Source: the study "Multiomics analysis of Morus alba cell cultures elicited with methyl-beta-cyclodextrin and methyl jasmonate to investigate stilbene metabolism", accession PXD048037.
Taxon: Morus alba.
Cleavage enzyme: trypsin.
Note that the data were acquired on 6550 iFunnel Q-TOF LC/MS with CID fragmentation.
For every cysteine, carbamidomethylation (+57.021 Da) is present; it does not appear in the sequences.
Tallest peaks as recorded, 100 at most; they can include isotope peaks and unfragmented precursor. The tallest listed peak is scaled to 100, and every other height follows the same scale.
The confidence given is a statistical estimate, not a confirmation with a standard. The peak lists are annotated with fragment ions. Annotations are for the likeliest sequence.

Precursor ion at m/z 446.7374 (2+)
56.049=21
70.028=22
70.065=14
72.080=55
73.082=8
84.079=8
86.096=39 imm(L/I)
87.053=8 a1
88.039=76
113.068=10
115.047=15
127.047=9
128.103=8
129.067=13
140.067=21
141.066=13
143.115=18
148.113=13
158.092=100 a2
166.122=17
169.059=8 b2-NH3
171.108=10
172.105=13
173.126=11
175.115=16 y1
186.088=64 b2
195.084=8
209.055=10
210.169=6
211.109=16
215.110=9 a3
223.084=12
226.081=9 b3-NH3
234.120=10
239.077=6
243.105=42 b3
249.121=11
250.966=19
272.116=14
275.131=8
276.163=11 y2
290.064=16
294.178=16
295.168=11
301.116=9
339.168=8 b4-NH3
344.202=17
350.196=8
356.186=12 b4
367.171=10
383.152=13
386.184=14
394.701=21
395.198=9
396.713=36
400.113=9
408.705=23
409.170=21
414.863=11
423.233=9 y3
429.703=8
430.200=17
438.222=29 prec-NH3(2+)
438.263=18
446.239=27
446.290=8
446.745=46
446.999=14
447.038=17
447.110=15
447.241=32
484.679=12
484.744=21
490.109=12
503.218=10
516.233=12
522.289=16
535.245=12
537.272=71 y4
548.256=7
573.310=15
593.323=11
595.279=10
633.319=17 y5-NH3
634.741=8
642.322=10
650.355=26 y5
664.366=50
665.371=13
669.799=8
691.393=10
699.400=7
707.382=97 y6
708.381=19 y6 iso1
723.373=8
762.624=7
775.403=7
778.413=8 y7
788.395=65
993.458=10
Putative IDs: {"NAGLNFTR": "99%"}
Elemental formula: C38H61N13O12
Calculated monoisotopic mass: 891.4563 Da
Precursor error: +4.5 ppm
Matched intensity: 32%
Bonds covered: 7 of 7
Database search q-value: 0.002
Precursor neutral mass: 891.460 Da
Specificity: one end was not made by the enzyme
Order taken from the database: none